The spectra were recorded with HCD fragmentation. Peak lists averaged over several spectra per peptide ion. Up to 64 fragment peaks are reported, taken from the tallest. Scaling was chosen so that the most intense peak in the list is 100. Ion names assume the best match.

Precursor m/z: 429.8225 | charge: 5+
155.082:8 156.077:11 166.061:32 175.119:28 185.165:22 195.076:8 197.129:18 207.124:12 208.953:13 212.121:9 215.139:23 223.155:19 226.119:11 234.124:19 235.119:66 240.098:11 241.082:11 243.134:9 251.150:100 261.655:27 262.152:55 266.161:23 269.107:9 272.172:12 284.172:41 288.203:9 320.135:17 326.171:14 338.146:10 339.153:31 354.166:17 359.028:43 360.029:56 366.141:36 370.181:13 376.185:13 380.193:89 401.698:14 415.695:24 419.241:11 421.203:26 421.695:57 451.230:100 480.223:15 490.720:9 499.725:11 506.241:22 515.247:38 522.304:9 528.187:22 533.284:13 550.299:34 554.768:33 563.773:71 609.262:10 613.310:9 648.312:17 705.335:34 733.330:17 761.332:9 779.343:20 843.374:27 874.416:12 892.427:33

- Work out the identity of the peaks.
  223.155 a2, 226.119 b4(2+), 251.150 b2, 266.161 y2-H2O, 284.172 y2, 320.135 int HEA-H2O, 338.146 int HEA, 376.185 y9(3+), 380.193 b3, 451.230 b4, 506.241 y8-H2O(2+), 515.247 y8(2+), 522.304 a5, 550.299 b5, 554.768 y9-H2O(2+), 563.773 y9(2+), 613.310 y10(2+), 761.332 y6-H2O, 779.343 y6, 874.416 y7-H2O, 892.427 y7

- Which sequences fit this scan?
  LHEAVQEIVPHLNEHDHK (99%)

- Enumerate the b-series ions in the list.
  b2, b3, b4 and b5.

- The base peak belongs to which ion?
  The ion b2 gives the peak at m/z 251.150; it corresponds to the first 2 residues (LH), charge 1+.

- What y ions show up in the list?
  y2, y6, y7, y8, y9 and y10.

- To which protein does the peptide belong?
  Uncharacterized protein YdhS (ydhS, P77148), residues 356 to 373.